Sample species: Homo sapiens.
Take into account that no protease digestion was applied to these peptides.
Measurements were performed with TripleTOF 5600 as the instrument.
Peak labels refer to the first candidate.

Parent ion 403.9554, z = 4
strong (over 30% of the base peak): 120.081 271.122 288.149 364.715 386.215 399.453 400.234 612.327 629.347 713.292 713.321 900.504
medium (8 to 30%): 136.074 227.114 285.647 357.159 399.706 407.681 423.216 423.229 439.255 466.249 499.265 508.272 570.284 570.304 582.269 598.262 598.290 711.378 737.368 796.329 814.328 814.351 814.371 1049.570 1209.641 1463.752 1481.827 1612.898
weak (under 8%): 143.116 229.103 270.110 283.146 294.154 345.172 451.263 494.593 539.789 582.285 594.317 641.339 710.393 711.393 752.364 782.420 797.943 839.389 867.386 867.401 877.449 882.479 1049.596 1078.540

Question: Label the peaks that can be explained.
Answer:
  120.081 immonium F
  136.074 immonium Y
  271.122 b2-NH3
  288.149 b2
  357.159 b5^2
  364.715 y7^2
  386.215 y4
  399.453 prec-H2O^4
  399.706 prec-NH3^4
  400.234 y8^2
  407.681 b6^2
  423.216 a3
  494.593 y13^3
  499.265 y10-H2O^2
  508.272 y10^2
  570.284 a4
  582.269 int. RYFD
  598.290 b4
  612.327 y6-NH3
  629.347 y6
  710.393 y7-H2O
  711.393 y7-NH3
  713.321 b5
  782.420 y8-NH3
  796.329 b6-H2O
  814.351 b6
  867.386 b7-H2O
  882.479 y9-H2O
  900.504 y9
  1463.752 y13-H2O

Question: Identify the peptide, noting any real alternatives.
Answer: MRYFDTAVSRPGRG
ID confidence: very strong, 99%

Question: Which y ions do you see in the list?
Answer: y4, y6, y7, y8, y9, y10 and y13.

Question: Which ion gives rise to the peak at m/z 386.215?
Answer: m/z 386.215 is identified as y4, representing the last 4 residues (PGRG), charge 1+.

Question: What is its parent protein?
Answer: HLA class I histocompatibility antigen, C alpha chain (HLA-C, P10321), residues 29 to 42.